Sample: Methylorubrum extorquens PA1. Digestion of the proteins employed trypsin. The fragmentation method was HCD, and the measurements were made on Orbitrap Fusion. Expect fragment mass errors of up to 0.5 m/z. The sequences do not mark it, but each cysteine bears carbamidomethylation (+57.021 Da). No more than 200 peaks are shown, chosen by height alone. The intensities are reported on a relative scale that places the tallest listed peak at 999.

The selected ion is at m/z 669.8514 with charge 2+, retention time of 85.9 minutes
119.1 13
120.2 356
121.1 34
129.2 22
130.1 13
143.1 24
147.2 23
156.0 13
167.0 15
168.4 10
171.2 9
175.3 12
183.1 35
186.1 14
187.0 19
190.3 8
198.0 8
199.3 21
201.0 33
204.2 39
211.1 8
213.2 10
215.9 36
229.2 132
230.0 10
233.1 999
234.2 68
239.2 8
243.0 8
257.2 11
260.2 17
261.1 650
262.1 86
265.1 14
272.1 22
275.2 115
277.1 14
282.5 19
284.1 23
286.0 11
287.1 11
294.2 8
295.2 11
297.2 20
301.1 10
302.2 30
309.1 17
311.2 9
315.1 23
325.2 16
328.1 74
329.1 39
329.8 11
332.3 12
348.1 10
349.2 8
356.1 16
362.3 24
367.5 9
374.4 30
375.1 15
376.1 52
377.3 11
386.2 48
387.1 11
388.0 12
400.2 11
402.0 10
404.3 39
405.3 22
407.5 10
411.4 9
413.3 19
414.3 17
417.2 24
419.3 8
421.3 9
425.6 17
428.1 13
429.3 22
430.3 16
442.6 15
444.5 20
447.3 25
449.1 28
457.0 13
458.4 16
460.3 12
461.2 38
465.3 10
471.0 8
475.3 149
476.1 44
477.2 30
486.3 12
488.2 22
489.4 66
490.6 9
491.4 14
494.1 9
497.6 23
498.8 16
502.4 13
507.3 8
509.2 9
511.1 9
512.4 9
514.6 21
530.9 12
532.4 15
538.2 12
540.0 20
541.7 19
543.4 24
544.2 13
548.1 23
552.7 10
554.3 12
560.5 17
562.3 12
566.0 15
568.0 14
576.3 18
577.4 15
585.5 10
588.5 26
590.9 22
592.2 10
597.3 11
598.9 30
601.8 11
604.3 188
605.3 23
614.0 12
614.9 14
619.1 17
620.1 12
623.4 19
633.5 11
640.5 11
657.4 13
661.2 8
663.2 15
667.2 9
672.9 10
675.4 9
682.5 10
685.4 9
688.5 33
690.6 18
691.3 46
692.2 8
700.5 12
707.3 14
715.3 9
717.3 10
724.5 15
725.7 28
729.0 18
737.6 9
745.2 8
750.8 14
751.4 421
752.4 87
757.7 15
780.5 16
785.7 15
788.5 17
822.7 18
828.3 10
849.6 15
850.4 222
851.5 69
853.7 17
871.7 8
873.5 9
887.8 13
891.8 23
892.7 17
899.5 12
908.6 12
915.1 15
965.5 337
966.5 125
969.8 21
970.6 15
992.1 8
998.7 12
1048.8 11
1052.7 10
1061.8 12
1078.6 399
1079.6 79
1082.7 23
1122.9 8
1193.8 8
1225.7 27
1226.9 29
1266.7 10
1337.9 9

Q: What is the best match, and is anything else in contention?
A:
  LFIDVFEAEAGK (0.99)

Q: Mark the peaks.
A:
imm. F 120.2
y1-H2O 129.2
y1 147.2
y2 204.2
a2 233.1
b2 261.1
y3 275.2
b3 374.4
y4-H2O 386.2
y4-H2O isotope 387.1
y4 404.3
y5 475.3
b4 489.4
b5 588.5
y6 604.3
y6 isotope 605.3
y7 751.4
y7 isotope 752.4
y8 850.4
y8 isotope 851.5
y9 965.5
y9 isotope 966.5
y10 1078.6
y10 isotope 1079.6
y11 1225.7

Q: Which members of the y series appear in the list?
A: y1, y2, y3, y4, y5, y6, y7, y8, y9, y10 and y11.

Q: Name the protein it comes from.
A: GMP synthase [glutamine-hydrolyzing] (guaA, A0A1S1P2W7), residues 310 to 321.

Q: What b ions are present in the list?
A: b2, b3, b4 and b5.